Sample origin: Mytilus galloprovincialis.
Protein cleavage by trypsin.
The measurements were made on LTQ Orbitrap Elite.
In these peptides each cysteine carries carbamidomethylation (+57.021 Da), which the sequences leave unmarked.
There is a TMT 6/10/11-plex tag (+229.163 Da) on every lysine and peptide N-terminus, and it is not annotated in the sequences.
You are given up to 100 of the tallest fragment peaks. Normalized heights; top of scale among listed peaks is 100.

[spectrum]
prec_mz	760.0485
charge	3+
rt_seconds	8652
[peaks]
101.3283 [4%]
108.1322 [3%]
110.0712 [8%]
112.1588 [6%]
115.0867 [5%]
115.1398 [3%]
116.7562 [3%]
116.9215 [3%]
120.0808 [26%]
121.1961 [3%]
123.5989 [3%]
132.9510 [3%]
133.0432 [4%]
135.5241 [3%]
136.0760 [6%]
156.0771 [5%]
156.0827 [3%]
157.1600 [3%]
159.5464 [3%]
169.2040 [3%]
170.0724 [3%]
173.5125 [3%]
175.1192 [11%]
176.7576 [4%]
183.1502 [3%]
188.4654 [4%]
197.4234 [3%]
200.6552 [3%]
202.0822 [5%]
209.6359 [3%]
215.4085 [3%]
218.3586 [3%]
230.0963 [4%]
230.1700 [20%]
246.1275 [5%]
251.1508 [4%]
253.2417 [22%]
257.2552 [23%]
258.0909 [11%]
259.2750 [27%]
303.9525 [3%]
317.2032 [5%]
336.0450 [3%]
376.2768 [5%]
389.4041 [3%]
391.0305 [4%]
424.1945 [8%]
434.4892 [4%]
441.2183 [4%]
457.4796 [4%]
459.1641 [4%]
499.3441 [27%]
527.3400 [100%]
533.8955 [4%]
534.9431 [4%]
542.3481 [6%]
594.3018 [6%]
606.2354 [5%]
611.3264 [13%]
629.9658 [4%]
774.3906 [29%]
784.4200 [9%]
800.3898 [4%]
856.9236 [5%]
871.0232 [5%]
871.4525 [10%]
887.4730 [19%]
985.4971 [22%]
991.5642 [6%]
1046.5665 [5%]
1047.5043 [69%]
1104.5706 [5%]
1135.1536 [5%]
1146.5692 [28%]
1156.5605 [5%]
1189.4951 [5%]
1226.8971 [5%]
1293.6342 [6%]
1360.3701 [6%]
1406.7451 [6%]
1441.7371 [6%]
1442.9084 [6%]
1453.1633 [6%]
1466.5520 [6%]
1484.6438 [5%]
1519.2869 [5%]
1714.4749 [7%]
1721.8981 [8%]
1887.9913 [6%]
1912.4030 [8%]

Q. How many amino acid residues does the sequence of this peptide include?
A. Its length is 17 residues.

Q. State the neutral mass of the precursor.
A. Subtract 1.00728 from the m/z and multiply the result by 3: 2277.124 Da.

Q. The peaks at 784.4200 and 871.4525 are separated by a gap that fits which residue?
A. The spacing comes out at 87.0325. That corresponds to serine (S), residue mass 87.0320.

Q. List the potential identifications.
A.
- SPIPCSNFVCLYGLHER, 0.99

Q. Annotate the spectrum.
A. {"175.1192": "y(1)", "441.2183": "y(3)", "611.3264": "y(5)", "774.3906": "y(6)", "887.4730": "y(7)", "1047.5043": "y(8)", "1146.5692": "y(9)", "1293.6342": "y(10)", "317.2032": "b(1)", "527.3400": "b(3)", "784.4200": "b(5)", "871.4525": "b(6)", "985.4971": "b(7)", "424.1945": "y(3)-NH3", "594.3018": "y(5)-NH3", "499.3441": "a(3)", "202.0822": "int. SN", "230.0963": "int. PC-CO", "251.1508": "int. LH", "258.0909": "int. PC", "459.1641": "int. PCSN", "606.2354": "int. PCSNF", "110.0712": "immonium H", "120.0808": "immonium F", "133.0432": "immonium C(cam)", "136.0760": "immonium Y", "230.1700": "tag ion"}

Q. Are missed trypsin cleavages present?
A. No missed cleavages.

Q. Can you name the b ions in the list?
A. b1, b3, b5, b6 and b7.